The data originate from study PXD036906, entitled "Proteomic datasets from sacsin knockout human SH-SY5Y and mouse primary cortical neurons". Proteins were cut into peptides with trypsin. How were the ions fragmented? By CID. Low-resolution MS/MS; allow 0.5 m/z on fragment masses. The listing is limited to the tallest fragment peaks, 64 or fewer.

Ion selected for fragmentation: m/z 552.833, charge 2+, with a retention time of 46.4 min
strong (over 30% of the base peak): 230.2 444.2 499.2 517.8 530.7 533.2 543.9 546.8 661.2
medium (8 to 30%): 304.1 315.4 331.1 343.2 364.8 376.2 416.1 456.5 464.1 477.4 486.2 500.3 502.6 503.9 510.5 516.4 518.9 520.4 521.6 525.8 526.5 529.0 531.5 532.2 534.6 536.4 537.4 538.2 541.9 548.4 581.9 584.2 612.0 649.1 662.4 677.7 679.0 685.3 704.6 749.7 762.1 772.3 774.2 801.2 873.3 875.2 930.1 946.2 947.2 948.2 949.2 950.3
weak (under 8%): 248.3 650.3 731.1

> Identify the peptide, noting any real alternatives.
- (tmt)-LLQTSTGR	0.85
- (tmt)-ILQTSTGR	0.15

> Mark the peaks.
ion	m/z
b1	343.2
b2	456.5
b3	584.2
b4	685.3
a1	315.4
parent-H2O 2+	543.9

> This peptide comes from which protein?
Protocadherin gamma A5 (Pcdhga5, Q91XY3), residues 724 to 731; number of other genes with the same peptide: 1.

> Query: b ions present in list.
b1, b2, b3 and b4.